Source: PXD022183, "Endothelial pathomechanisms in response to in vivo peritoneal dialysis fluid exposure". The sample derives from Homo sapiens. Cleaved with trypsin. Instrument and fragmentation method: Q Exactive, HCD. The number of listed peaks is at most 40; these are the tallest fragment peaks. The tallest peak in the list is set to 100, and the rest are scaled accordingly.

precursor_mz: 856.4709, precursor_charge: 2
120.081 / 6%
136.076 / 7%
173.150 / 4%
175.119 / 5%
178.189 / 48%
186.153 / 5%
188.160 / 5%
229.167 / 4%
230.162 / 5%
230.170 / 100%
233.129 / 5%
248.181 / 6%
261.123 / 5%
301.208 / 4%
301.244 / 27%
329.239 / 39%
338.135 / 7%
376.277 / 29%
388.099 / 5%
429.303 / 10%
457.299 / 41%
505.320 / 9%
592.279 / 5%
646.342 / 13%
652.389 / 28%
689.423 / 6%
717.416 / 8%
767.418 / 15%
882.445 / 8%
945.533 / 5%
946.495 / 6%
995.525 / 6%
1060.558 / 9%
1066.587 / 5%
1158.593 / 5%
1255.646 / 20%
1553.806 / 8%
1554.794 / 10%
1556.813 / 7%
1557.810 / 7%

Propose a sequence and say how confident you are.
{"[+229.1629]-VQPYLDDFQ[+0.9840]K[+229.1629]": 0.99}

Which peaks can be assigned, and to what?
120.081: imm. F, 136.076: imm. Y, 230.170: whole tag, 233.129: internal PY-CO, 261.123: internal PY, 301.244: a1+, 329.239: b1+, 376.277: y1+, 429.303: a2+, 457.299: b2+, 505.320: y2+, 652.389: y3+, 689.423: a4+, 717.416: b4+, 767.418: y4+, 882.445: y5+, 945.533: b6+, 995.525: y6+, 1060.558: b7+, 1158.593: y7+, 1255.646: y8+